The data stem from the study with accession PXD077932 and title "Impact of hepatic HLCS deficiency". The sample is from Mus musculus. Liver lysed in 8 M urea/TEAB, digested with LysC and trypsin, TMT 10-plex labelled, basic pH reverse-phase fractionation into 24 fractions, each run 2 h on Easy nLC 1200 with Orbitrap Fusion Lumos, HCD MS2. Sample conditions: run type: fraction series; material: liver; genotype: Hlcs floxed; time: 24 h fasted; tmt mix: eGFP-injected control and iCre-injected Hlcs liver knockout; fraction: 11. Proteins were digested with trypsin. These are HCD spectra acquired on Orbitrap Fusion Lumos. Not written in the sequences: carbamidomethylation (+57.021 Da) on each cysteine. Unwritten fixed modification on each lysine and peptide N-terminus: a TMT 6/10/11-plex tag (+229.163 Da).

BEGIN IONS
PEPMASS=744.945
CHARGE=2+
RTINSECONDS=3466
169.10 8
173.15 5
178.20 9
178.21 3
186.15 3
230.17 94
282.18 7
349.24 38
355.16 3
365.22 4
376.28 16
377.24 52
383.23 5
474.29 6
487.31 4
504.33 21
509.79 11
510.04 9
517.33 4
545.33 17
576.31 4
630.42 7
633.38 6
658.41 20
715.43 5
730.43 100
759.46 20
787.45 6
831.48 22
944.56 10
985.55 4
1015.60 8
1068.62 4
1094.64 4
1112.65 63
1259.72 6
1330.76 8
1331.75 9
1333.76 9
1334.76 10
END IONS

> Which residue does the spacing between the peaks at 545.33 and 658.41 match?
They sit 113.08 apart, and that matches leucine or isoleucine (L/I) (residue mass 113.08).

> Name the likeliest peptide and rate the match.
FPALTPEQK (almost certain, 99%)

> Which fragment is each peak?
376.28: y_1+, 504.33: y_2+, 633.38: y_3+, 730.43: y_4+, 831.48: y_5+, 944.56: y_6+, 1015.60: y_7+, 1112.65: y_8+, 377.24: b_1+, 474.29: b_2+, 545.33: b_3+, 658.41: b_4+, 759.46: b_5+, 985.55: b_7+, 487.31: y_2-NH3+, 1094.64: y_8-H2O+, 349.24: a_1+, 517.33: a_3+, 630.42: a_4+, 169.10: PA internal, 282.18: PAL internal, 355.16: PEQ internal, 383.23: PALT internal, 230.17: cleaved tag

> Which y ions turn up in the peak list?
y1, y2, y3, y4, y5, y6, y7 and y8.

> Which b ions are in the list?
b1, b2, b3, b4, b5 and b7.

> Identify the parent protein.
Fructose-bisphosphate aldolase B (Aldob, Q91Y97), residues 5 to 13.